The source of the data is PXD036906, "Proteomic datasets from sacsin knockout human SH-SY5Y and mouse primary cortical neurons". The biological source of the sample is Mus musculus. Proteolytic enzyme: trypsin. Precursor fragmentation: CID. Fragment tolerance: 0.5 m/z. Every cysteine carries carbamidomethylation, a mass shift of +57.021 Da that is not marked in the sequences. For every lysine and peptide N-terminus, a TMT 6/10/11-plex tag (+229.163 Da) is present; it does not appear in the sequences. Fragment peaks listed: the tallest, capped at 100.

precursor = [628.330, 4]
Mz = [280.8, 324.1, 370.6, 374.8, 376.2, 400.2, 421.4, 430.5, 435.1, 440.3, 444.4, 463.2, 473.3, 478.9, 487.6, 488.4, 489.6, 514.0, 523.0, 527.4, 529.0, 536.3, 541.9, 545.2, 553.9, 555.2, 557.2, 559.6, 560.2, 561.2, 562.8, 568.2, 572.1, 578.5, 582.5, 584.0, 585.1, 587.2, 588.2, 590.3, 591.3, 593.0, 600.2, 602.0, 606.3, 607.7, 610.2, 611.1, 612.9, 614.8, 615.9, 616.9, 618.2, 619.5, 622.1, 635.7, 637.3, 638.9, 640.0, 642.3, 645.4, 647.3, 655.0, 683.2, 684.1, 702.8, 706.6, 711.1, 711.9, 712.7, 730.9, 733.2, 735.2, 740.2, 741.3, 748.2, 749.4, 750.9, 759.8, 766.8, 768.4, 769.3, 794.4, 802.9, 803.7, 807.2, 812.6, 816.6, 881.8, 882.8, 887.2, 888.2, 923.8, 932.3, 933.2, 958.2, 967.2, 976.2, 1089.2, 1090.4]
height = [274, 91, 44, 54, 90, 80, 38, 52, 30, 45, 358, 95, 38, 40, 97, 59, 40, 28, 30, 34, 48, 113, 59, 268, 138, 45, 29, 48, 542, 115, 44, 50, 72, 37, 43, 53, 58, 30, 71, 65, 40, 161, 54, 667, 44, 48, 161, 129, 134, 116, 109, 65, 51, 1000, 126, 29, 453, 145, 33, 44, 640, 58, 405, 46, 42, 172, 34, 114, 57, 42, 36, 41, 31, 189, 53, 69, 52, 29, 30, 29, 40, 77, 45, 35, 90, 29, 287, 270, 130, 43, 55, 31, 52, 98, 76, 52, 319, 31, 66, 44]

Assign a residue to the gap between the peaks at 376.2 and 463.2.
The gap is 87.0, which matches serine (S), residue mass 87.0.

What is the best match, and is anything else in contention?
#1 VAPADGFSDLAMQVMTSPSK - 99%

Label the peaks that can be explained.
[(376.2, "y1"), (463.2, "y2"), (560.2, "y3"), (280.8, "y3^2"), (324.1, "y4^2"), (553.9, "y8^2"), (619.5, "y9^2"), (655.0, "y10^2"), (812.6, "y13^2"), (400.2, "b2"), (444.4, "b7^2"), (602.0, "b10^2"), (637.3, "b11^2"), (816.6, "b14^2"), (881.8, "b15^2"), (932.3, "b16^2"), (593.0, "b10-18^2"), (967.2, "b17-18^2"), (561.2, "y3+i")]

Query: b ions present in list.
b2, b7, b10, b11, b14, b15 and b16.

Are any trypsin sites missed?
There are none.